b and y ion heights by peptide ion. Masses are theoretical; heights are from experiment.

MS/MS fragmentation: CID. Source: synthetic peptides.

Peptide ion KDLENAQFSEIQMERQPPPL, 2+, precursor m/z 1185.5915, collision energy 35
x=326.207 y=1 (y3)
x=357.213 y=2 (b3)
x=423.260 y=100 (y4)
x=486.256 y=8 (b4)
x=551.319 y=4 (y5)
x=600.299 y=6 (b5)
x=638.314 y=2 (b11(2+))
x=669.348 y=2 (y11(2+))
x=671.336 y=12 (b6)
x=702.344 y=1 (b12(2+))
x=707.420 y=64 (y6)
x=786.398 y=5 (y13(2+))
x=799.394 y=16 (b7)
x=832.385 y=2 (b14(2+))
x=836.462 y=39 (y7)
x=850.427 y=1 (y14(2+))
x=910.436 y=8 (b15(2+))
x=946.463 y=28 (b8)
x=967.503 y=67 (y8)
x=1007.489 y=10 (y17(2+))
x=1033.495 y=13 (b9)
x=1064.031 y=22 (y18(2+))
x=1095.562 y=65 (y9)
x=1120.044 y=3 (b19(2+))
x=1121.544 y=12 (y19(2+))
x=1162.537 y=25 (b10)

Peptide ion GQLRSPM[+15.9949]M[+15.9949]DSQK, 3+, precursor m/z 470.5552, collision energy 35
x=138.089 y=1 (y2(2+))
x=147.113 y=1 (y1)
x=186.087 y=12 (b2)
x=228.140 y=1 (b4(2+))
x=275.171 y=3 (y2)
x=299.171 y=4 (b3)
x=312.637 y=1 (y5(2+))
x=320.182 y=1 (b6(2+))
x=362.203 y=3 (y3)
x=386.154 y=1 (y6(2+))
x=393.700 y=2 (b7(2+))
x=434.681 y=5 (y7(2+))
x=455.272 y=2 (b4)
x=477.230 y=1 (y4)
x=478.197 y=1 (y8(2+))
x=524.731 y=2 (b9(2+))
x=542.305 y=1 (b5)
x=556.247 y=25 (y9(2+))
x=568.247 y=1 (b10(2+))
x=612.789 y=100 (y10(2+))
x=624.266 y=3 (y5)
x=632.276 y=6 (b11(2+))
x=639.357 y=4 (b6)
x=771.301 y=1 (y6)
x=786.393 y=1 (b7)
x=868.354 y=1 (y7)
x=933.428 y=1 (b8)
x=955.386 y=1 (y8)
x=1048.455 y=1 (b9)

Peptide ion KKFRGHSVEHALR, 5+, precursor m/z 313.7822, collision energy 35
x=86.404 y=1 (b2(3+))
x=129.102 y=9 (b2(2+))
x=135.427 y=1 (b3(3+))
x=144.605 y=1 (y2(2+))
x=175.119 y=32 (y1)
x=180.124 y=91 (y3(2+))
x=187.460 y=12 (b4(3+))
x=202.636 y=1 (b3(2+))
x=206.468 y=1 (b5(3+))
x=209.119 y=1 (y5(3+))
x=242.142 y=1 (y6(3+))
x=248.653 y=27 (y4(2+))
x=257.197 y=1 (b2)
x=271.152 y=100 (y7(3+))
x=281.165 y=3 (b7(3+))
x=288.203 y=87 (y2)
x=314.187 y=1 (b8(3+))
x=359.240 y=77 (y3)
x=362.709 y=49 (y6(2+))
x=377.727 y=55 (b6(2+))
x=387.879 y=72 (y10(3+))
x=402.888 y=61 (b10(3+))
x=404.266 y=3 (b3)
x=406.225 y=39 (y7(2+))
x=421.243 y=5 (b7(2+))
x=436.902 y=20 (y11(3+))
x=474.754 y=1 (y8(2+))
x=479.600 y=1 (y12(3+))
x=496.299 y=8 (y4)
x=535.299 y=15 (b9(2+))
x=560.367 y=1 (b4)
x=581.315 y=1 (y10(2+))
x=617.388 y=1 (b5)
x=625.342 y=3 (y5)
x=724.410 y=1 (y6)
x=754.447 y=1 (b6)
x=811.442 y=1 (y7)

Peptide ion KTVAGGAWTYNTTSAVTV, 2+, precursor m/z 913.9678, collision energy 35
x=318.202 y=2 (y3)
x=329.218 y=2 (b3)
x=389.239 y=1 (y4)
x=400.255 y=6 (b4)
x=436.735 y=1 (b9(2+))
x=457.277 y=3 (b5)
x=476.271 y=4 (y5)
x=514.298 y=3 (b6)
x=518.267 y=1 (b10(2+))
x=575.288 y=1 (b11(2+))
x=577.319 y=3 (y6)
x=585.336 y=14 (b7)
x=625.812 y=1 (b12(2+))
x=676.336 y=3 (b13(2+))
x=678.367 y=3 (y7)
x=719.852 y=5 (b14(2+))
x=755.370 y=36 (b15(2+))
x=771.415 y=20 (b8)
x=792.410 y=7 (y8)
x=804.904 y=100 (b16(2+))
x=855.428 y=93 (b17(2+))
x=872.462 y=17 (b9)
x=955.473 y=7 (y9)
x=1035.526 y=15 (b10)
x=1056.521 y=9 (y10)
x=1149.569 y=7 (b11)
x=1242.600 y=9 (y11)
x=1250.616 y=8 (b12)
x=1313.637 y=1 (y12)
x=1351.664 y=12 (b13)
x=1370.659 y=1 (y13)
x=1427.680 y=3 (y14)
x=1438.696 y=10 (b14)
x=1498.717 y=4 (y15)
x=1509.733 y=17 (b15)
x=1597.786 y=1 (y16)
x=1608.802 y=13 (b16)
x=1709.849 y=1 (b17)

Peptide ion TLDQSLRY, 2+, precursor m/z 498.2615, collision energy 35
x=182.081 y=23 (y1)
x=215.139 y=28 (b2)
x=330.166 y=9 (b3)
x=338.182 y=14 (y2)
x=391.196 y=6 (y6(2+))
x=407.725 y=20 (b7(2+))
x=447.738 y=4 (y7(2+))
x=451.266 y=8 (y3)
x=458.225 y=7 (b4)
x=538.298 y=29 (y4)
x=545.257 y=3 (b5)
x=658.341 y=4 (b6)
x=666.357 y=14 (y5)
x=781.384 y=100 (y6)
x=814.442 y=22 (b7)
x=894.468 y=1 (y7)

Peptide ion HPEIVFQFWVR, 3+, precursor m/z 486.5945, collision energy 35
x=175.119 y=10 (y1)
x=230.637 y=5 (y3(2+))
x=235.119 y=3 (b2)
x=239.126 y=1 (b4(2+))
x=274.187 y=17 (y2)
x=288.661 y=6 (b5(2+))
x=304.171 y=24 (y4(2+))
x=362.195 y=38 (b6(2+))
x=368.200 y=21 (y5(2+))
x=426.224 y=58 (b7(2+))
x=441.735 y=44 (y6(2+))
x=460.267 y=60 (y3)
x=477.246 y=35 (b4)
x=491.269 y=1 (y7(2+))
x=499.758 y=55 (b8(2+))
x=547.811 y=1 (y8(2+))
x=576.314 y=77 (b5)
x=592.798 y=22 (b9(2+))
x=607.335 y=100 (y4)
x=612.332 y=1 (y9(2+))
x=642.332 y=25 (b10(2+))
x=660.859 y=1 (y10(2+))
x=723.382 y=24 (b6)
x=735.394 y=18 (y5)
x=851.441 y=24 (b7)
x=882.462 y=4 (y6)
x=981.531 y=1 (y7)
x=998.509 y=3 (b8)
x=1184.589 y=1 (b9)